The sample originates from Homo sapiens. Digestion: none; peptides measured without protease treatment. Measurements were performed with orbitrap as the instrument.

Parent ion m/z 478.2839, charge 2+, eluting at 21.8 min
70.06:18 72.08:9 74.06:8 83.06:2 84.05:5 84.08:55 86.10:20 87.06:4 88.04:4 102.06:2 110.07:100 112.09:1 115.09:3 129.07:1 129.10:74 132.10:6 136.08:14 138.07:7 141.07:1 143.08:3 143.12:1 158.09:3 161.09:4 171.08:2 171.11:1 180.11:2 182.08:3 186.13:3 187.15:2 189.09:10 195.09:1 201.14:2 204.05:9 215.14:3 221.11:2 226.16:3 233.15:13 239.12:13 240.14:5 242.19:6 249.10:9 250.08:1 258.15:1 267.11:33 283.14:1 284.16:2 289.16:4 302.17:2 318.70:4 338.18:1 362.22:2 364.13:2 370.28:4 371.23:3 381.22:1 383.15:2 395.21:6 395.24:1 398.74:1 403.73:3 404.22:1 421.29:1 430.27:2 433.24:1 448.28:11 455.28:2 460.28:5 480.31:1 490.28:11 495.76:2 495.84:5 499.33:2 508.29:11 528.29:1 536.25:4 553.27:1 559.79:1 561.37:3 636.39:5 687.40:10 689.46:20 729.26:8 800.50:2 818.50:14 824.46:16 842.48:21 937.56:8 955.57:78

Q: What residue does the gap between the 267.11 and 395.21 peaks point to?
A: The spacing comes out at 128.10. That corresponds to lysine (K), residue mass 128.09.

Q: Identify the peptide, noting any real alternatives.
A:
1) HEKIKSTL - very high

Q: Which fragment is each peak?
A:
74.06	imm(T)
84.05	imm(E-H2O)
84.08	imm(K-NH3)
86.10	imm(L/I)
102.06	imm(E)
110.07	imm(H)
132.10	y1+
161.09	internal ST-CO
171.08	internal ST-H2O
189.09	internal ST
215.14	y2-H2O+
233.15	y2+
239.12	a2+
242.19	internal KI
249.10	b2-H2O+
267.11	b2+
302.17	y3-H2O+
318.70	b5++
362.22	b6++
370.28	internal KIK
371.23	internal EKI
395.21	b3+
403.73	b7-H2O++
404.22	b7-NH3++
430.27	y4-H2O+
448.28	y4+
490.28	b4-H2O+
499.33	internal EKIK
508.29	b4+
561.37	y5+
636.39	b5+
689.46	y6+
800.50	y7-H2O+
818.50	y7+
824.46	b7+
955.57	prec+

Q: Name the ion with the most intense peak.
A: m/z 110.07 is due to imm(H), that is, the immonium ion of histidine.